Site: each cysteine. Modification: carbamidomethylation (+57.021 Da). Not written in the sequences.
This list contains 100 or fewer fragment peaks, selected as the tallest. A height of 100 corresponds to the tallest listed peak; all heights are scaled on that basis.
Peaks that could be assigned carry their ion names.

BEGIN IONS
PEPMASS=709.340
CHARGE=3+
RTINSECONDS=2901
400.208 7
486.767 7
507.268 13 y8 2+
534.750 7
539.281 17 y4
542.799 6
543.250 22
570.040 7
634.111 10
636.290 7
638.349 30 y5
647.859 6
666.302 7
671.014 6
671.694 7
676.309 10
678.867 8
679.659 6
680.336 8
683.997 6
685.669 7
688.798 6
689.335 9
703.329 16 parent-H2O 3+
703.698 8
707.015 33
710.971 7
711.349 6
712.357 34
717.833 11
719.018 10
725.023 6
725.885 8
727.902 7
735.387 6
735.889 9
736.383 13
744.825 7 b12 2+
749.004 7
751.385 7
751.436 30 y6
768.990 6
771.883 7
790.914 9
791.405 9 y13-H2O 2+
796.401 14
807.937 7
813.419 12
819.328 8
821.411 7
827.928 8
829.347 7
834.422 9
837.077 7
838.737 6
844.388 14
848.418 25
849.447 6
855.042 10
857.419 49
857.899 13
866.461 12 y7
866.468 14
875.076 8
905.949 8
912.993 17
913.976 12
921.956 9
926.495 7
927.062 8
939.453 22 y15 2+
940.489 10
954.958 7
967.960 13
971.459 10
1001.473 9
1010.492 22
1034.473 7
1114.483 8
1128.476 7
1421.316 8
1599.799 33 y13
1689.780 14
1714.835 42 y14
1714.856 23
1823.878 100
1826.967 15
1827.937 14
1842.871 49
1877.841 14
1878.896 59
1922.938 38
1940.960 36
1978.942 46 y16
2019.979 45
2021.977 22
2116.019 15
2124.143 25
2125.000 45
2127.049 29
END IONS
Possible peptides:
#1 FTYDSREDVFDLVTYQK (0.99)
PTMs: none
Monoisotopic mass: 2125.0004 Da
Order not fixed by the main ion series: S5-V9, T14-K17

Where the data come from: In terms of species, the sample is from Chryseobacterium nematophagum. Recorded for this sample: material: culture supernatant (secreted proteins); time: overnight culture; extract: TCA precipitation. The peptides result from digestion with trypsin. Instrument used: timsTOF HT.